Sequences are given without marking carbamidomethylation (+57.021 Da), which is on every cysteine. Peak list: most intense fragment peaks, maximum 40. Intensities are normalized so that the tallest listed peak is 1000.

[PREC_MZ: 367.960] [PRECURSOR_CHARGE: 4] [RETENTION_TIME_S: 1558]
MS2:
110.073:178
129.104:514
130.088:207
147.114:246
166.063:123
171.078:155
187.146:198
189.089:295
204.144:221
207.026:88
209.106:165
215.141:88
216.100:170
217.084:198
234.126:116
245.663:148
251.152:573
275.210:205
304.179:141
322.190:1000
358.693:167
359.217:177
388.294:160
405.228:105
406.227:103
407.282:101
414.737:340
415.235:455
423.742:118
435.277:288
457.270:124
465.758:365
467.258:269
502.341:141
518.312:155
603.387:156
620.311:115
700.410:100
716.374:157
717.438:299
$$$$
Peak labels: y1 +K at 147.114; y2 +K at 275.210; y3 +L at 388.294; y4 +N at 502.341; y5 +T at 603.387; y6 +N at 717.438; y6++ at 359.217; y7++ +E at 423.742; y8++ +S at 467.258; b2 +IH at 251.152; b3 +A at 322.190; b4 +L at 435.277; y1-H2O at 129.104; y1-NH3 at 130.088; y6-NH3 at 700.410; y7-H2O++ at 414.737; b3-H2O at 304.179; b5-H2O at 518.312; a4 at 407.282; internal TS-H2O at 171.078; internal LT-CO at 187.146; internal TS at 189.089; internal HA at 209.106; internal LT at 215.141; internal NT at 216.100; internal SE at 217.084; imm(H) at 110.073
First choice: IHALTSENTNLKK
Probability correct: 99%
Molecular formula: C63H109N19O21
Intensity explained: 74%
From protein: Uveal autoantigen with coiled-coil domains and ankyrin repeats (UACA, Q9BZF9)
Residues: 841-853

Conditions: The sample comes from Homo sapiens. Proteolytic enzyme: trypsin. Fragment ions were generated by HCD.